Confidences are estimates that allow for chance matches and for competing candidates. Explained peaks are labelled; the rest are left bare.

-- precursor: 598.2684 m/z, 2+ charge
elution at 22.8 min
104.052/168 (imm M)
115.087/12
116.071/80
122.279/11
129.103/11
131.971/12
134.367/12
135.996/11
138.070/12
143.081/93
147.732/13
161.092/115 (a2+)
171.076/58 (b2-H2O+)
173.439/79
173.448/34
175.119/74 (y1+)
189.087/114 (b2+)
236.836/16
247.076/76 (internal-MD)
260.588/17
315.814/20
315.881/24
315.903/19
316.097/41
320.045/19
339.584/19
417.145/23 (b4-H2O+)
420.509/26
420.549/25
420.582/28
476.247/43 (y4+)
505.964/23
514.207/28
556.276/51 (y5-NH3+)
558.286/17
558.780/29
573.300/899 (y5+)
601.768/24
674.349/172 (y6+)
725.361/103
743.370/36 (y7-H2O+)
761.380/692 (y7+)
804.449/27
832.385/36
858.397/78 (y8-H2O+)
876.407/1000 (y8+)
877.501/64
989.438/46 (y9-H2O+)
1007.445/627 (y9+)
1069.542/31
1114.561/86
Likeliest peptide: STMDSTPATER - firm, 99%
Chemical formula: C46H78N14O21S
Monoisotopic mass: 1194.5187 Da
Share of listed intensity explained: 79%
Protein match: Mucin-16 (MUC16, Q8WXI7)
Residues: 3562-3572
Organism: Homo sapiens
Order not shown by the fragments: S1-T2, A8-E10

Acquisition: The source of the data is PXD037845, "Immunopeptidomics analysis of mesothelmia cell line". organism=Homo sapiens. The workflow contained no protease digestion step. Instrument: Orbitrap Fusion.